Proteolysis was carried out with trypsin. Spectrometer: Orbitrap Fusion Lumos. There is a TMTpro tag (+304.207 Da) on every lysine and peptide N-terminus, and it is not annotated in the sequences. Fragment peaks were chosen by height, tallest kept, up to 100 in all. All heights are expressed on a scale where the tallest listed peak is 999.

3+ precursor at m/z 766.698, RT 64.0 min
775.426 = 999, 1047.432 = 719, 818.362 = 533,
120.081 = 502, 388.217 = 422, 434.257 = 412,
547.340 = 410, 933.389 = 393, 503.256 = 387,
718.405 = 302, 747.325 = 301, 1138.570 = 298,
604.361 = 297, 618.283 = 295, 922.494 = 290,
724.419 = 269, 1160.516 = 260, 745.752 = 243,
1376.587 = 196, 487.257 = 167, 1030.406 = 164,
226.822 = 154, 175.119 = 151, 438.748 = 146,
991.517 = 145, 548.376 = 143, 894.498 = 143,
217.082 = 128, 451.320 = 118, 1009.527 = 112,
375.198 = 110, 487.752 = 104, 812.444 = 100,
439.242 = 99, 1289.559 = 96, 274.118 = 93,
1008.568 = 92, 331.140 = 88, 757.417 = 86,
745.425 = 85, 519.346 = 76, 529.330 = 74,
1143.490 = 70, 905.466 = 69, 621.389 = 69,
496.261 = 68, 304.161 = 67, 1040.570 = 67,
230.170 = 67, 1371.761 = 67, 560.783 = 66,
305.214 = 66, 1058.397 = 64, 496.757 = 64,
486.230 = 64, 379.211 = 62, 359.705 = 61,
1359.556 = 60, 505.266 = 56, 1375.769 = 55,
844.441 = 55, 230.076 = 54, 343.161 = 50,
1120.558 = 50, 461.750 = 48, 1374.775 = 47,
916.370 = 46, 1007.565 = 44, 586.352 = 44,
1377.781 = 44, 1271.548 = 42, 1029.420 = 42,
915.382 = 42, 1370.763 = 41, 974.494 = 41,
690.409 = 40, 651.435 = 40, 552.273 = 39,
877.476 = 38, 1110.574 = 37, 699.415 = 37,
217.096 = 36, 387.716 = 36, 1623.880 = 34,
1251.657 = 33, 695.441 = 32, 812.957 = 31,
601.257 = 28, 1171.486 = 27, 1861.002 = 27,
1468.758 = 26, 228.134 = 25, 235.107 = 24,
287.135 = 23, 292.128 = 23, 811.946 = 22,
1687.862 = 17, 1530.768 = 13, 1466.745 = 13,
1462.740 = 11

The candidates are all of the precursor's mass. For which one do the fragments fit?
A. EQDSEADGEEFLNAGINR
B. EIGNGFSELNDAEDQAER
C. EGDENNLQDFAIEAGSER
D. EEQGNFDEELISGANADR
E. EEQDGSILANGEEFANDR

Option B.

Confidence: very high, 99%
Annotated peaks: 175.119 is y1 +R, 304.161 is y2 +E, 375.198 is y3 +A, 503.256 is y4 +Q, 618.283 is y5 +D, 747.325 is y6 +E, 818.362 is y7 +A, 933.389 is y8 +D, 1047.432 is y9 +N, 1160.516 is y10 +L, 1289.559 is y11 +E, 1376.587 is y12 +S, 434.257 is b1 +E, 547.340 is b2 +I, 604.361 is b3 +G, 718.405 is b4 +N, 775.426 is b5 +G, 922.494 is b6 +F, 1009.527 is b7 +S, 1138.570 is b8 +E, 1251.657 is b9 +L, 287.135 is y2-NH3, 486.230 is y4-NH3, 601.257 is y5-NH3, 915.382 is y8-H2O, 916.370 is y8-NH3, 1029.420 is y9-H2O, 1030.406 is y9-NH3, 1143.490 is y10-NH3, 1271.548 is y11-H2O, 1359.556 is y12-NH3, 529.330 is b2-H2O, 586.352 is b3-H2O, 757.417 is b5-H2O, 905.466 is b6-NH3, 991.517 is b7-H2O, 1120.558 is b8-H2O, 519.346 is a2, 690.409 is a4, 894.498 is a6, 1110.574 is a8, 217.082 is int(SE), 217.096 is int(FS-H2O), 228.134 is int(LN), 230.076 is int(ND), 235.107 is int(FS), 274.118 is int(GFS-H2O), 292.128 is int(GFS), 343.161 is int(LND), 120.081 is imm F, 305.214 is tag ion